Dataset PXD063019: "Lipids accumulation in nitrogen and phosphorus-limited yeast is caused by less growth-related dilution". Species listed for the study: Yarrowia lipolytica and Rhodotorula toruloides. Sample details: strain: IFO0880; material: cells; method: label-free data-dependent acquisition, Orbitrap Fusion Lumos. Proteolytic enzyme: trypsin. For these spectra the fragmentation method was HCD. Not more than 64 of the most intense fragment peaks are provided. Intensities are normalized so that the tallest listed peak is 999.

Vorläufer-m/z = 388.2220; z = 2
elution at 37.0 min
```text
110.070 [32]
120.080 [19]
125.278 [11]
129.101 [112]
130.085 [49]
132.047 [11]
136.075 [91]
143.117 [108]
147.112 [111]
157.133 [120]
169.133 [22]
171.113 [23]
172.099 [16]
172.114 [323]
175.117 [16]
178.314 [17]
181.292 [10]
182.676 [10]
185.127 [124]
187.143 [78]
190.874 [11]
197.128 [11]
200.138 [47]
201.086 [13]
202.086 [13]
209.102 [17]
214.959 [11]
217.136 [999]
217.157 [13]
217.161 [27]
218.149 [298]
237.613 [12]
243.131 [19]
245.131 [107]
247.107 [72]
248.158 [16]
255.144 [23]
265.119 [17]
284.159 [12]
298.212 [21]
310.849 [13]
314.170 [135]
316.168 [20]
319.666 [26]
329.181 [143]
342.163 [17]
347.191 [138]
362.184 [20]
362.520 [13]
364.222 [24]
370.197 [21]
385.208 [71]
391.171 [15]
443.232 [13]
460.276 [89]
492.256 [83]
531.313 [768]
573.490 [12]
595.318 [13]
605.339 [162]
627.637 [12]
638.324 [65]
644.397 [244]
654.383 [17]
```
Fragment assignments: 147.112: y1, 218.149: y2, 347.191: y3, 460.276: y4, 531.313: y5, 644.397: y6, 245.131: b2, 316.168: b3, 129.101: y1-H2O, 130.085: y1-NH3, 200.138: y2-H2O, 329.181: y3-H2O, 217.136: a2, 157.133: internal-IA-CO, 185.127: internal-IA, 201.086: internal-EA, 243.131: internal-IE, 298.212: internal-IAI, 314.170: internal-AIE, 385.208: internal-AIEA
Call: MIAIEAK
Match probability: 99%
Could also be: none close
Mods: none
Chemical formula: C34H62N8O10S
Error: -2.0 ppm
Intensity explained: 70%
Bonds covered: 6 of 6
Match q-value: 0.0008
Neutral mass: 774.429 Da
Termini: one end was not made by the enzyme
Residues whose order the peaks leave open: none